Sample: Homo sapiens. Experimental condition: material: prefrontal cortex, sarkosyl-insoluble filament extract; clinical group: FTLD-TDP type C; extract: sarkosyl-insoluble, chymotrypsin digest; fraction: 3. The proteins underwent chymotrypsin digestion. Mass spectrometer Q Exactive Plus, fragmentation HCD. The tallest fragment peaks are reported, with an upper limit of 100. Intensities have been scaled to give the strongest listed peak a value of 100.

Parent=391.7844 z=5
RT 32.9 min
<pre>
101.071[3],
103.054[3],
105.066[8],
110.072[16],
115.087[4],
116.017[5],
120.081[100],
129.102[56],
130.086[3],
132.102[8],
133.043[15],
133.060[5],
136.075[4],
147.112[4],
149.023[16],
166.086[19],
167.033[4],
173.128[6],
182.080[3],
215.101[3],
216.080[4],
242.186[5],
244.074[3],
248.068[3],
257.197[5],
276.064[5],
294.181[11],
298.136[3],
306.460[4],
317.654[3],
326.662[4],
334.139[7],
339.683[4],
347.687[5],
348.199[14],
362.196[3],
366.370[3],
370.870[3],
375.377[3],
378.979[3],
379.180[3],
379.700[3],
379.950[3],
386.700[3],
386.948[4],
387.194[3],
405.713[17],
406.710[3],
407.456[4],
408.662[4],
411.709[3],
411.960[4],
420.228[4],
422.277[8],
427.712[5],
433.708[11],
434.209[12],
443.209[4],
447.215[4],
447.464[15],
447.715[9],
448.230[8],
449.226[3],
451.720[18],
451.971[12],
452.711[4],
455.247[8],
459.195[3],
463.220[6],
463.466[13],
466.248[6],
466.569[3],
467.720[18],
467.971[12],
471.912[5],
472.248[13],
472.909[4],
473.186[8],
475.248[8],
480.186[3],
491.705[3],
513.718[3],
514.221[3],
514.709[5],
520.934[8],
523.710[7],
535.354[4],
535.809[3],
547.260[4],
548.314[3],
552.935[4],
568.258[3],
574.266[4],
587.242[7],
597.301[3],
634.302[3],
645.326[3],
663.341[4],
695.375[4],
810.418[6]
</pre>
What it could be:
  SC(+57.02)M(+15.99)HRQETVDC(+57.02)LKKF, 0.98
Monoisotopic mass: 1953.8859 Da
Error: -0.2 ppm
Cleavages seen: 12 of 14
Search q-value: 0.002
Precursor neutral mass: 1953.886 Da
Stretches of unproven order: S1-C2, R5-Q6
Peaks accounted for:
101.071	Imm-Q
110.072	Imm-H
120.081	Imm-F
133.043	Imm-C(cam)
166.086	y1
248.068	b2
294.181	y2
339.683	y5-NH3++
348.199	y5++
405.713	y6++
408.662	b6++
422.277	y3
455.247	y7++
473.186	b7++
475.248	y11+++
514.709	b8-H2O++
520.934	y12+++
523.710	b8++
535.354	y4
810.418	y6